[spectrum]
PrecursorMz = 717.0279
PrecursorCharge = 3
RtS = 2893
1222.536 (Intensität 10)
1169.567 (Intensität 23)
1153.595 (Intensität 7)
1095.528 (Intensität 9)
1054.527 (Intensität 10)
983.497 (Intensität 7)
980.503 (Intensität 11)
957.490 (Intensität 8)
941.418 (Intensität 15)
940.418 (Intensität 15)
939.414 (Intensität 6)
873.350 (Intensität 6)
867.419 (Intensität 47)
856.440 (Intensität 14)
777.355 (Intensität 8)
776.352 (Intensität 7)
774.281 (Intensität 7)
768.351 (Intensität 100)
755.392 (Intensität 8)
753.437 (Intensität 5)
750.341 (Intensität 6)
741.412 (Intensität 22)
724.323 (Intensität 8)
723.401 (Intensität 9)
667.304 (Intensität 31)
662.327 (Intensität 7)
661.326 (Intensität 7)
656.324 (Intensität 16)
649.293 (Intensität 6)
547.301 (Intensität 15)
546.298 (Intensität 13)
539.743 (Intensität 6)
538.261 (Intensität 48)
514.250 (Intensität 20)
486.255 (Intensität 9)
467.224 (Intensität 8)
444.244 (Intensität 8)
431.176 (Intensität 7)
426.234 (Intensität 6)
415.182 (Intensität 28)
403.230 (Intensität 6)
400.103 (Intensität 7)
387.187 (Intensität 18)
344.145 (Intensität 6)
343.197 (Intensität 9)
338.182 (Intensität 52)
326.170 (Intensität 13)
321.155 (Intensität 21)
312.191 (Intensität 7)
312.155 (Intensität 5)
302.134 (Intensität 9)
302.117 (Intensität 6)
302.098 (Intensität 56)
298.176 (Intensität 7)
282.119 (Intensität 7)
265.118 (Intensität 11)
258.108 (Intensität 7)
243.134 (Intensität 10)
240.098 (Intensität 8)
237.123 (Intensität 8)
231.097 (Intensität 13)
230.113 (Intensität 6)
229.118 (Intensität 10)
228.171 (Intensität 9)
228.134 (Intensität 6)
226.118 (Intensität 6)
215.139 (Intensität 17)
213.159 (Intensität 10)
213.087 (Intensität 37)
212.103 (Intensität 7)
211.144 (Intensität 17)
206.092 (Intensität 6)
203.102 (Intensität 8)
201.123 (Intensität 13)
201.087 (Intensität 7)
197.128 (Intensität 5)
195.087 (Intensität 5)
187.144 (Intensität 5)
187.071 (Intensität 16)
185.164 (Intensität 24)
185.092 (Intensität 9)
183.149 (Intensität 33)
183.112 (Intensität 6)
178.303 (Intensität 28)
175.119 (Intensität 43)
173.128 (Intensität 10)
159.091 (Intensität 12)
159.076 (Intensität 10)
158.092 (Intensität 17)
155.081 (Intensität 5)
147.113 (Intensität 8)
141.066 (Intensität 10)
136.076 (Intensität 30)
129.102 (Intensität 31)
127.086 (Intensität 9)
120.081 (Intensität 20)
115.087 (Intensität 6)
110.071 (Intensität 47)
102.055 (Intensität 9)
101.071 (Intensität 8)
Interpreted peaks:
y1 175.119
y2 338.182
y3 467.224
y4 538.261
y5 667.304
y6 768.351
y7 867.419
y8 980.503
y9 1095.528
b2 187.071
b3 302.098
b4 415.182
b5 514.250
b7 741.412
b8 856.440
b9 957.490
b11 1169.567
y1-NH3 158.092
y2-NH3 321.155
y5-H2O 649.293
y6-H2O 750.341
b7-H2O 723.401
a2 159.076
a4 387.187
a5 486.255
int VT-CO 173.128
int VT-H2O 183.112
int PD-CO 185.092
int LV-CO 185.164
int EA 201.087
int VT 201.123
int TE-CO 203.102
int PD 213.087
int LV 213.159
int VK 228.171
int DL 229.118
int TE 231.097
int TEA 302.134
int PDI 326.170
int KVD 343.197
int DDL 344.145
int TEAE 431.176
int KVDT 444.244
imm E 102.055
imm Y 136.076
Call: ADDLVKVDTPDIVTEAEYR
How sure: 0.99
PTMs: none
Chemical formula: C93H149N23O35
Theoretical neutral mass: 2148.0586 Da
Backbone bonds with an ion: 16 of 18
Neutral mass: 2148.062 Da
Order not shown by the fragments: A1-D2, K6-V7

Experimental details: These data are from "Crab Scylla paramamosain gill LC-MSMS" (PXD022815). Taxon: Scylla paramamosain. The peptides come from proteins digested with trypsin. The instrument in this experiment was Orbitrap Fusion Lumos; ions were fragmented by HCD.